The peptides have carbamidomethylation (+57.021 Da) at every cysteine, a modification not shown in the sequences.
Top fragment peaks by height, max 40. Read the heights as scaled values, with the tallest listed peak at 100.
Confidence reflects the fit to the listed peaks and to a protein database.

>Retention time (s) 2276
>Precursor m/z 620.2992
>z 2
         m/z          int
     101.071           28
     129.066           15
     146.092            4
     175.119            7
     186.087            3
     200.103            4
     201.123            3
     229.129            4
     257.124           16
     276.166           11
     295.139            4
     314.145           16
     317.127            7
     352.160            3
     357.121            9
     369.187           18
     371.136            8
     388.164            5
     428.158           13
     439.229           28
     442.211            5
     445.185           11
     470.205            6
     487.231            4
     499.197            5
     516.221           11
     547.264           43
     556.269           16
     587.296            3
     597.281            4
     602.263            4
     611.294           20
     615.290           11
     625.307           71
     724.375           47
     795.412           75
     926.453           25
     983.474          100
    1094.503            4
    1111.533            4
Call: GAQGMAVWYTR
Chance of being right: 99%
Mods: none
Theoretical neutral mass: 1238.5866 Da
Bonds covered: 9 of 10
Precursor neutral mass: 1238.584 Da
Order not fixed by the main ion series: G1-A2
Ion assignments: 175.119 y1 +R; 276.166 y2 +T; 439.229 y3 +Y; 625.307 y4 +W; 724.375 y5 +V; 795.412 y6 +A; 926.453 y7 +M; 983.474 y8 +G; 1111.533 y9 +Q; 556.269 y9^2; 129.066 b2 +GA; 257.124 b3 +Q; 314.145 b4 +G; 445.185 b5 +M; 516.221 b6 +A; 615.290 b7 +V; 1094.503 y9-NH3; 547.264 y9-H2O^2; 428.158 b5-NH3; 499.197 b6-NH3; 597.281 b7-H2O; 101.071 a2; 229.129 a3; 587.296 a7; 611.294 parent-H2O^2; 186.087 internal-QG; 200.103 internal-AQ; 317.127 internal-QGM; 388.164 internal-AQGM

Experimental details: Conditions of this sample: run type: standard. MS/MS fragmentation: HCD. Sample: chemically synthesised peptides.